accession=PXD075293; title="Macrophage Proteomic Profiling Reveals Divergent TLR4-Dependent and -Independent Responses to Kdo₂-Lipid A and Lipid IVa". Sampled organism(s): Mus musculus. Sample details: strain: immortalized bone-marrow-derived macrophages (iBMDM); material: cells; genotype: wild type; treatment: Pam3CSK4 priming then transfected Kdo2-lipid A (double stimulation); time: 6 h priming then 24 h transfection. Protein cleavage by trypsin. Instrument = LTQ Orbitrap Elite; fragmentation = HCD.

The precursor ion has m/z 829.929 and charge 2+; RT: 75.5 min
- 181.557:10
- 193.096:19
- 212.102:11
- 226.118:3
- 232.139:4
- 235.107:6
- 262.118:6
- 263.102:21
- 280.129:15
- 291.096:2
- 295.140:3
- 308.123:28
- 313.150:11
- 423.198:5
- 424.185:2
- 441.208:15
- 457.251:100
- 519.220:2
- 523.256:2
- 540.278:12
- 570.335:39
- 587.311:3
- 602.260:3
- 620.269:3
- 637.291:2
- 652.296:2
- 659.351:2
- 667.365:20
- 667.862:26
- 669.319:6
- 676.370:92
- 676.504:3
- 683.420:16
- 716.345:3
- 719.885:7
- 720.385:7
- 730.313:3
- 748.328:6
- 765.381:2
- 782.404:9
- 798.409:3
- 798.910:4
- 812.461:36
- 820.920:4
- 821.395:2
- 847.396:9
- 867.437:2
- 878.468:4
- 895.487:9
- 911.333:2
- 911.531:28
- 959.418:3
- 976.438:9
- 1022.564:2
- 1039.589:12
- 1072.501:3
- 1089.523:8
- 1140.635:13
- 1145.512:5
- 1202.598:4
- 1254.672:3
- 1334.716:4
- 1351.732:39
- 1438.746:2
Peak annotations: {"a(1)": 193.096, "PN internal": 212.102, "PQ internal": 226.118, "y(2)": 232.139, "a(2)": 280.129, "PNT-H2O internal": 295.140, "b(2)": 308.123, "PNT internal": 313.150, "PNTQ internal": 441.208, "y(4)": 457.251, "b(4)": 519.220, "PNTQV internal": 540.278, "y(5)": 570.335, "b(5)-H2O": 602.260, "b(5)": 620.269, "y(12)-H2O²⁺": 667.365, "y(12)-NH3²⁺": 667.862, "PNTQVE internal": 669.319, "y(12)²⁺": 676.370, "y(6)": 683.420, "y(13)²⁺": 719.885, "y(13)²⁺ 13C": 720.385, "b(6)-H2O": 730.313, "b(6)": 748.328, "y(7)": 812.461, "precursor-H2O²⁺": 820.920, "b(7)": 847.396, "y(8)": 911.531, "b(8)-NH3": 959.418, "b(8)": 976.438, "y(9)-NH3": 1022.564, "y(9)": 1039.589, "b(9)-NH3": 1072.501, "b(9)": 1089.523, "y(10)": 1140.635, "b(10)": 1202.598, "y(11)": 1254.672, "y(12)-NH3": 1334.716, "y(12)": 1351.732}
Possible sequences:
1) (cam)-YSPNTQVEILPQGR (prob. 80%)
2) another sequence or form (prob. 20%)
Neutral mass: 1657.843 Da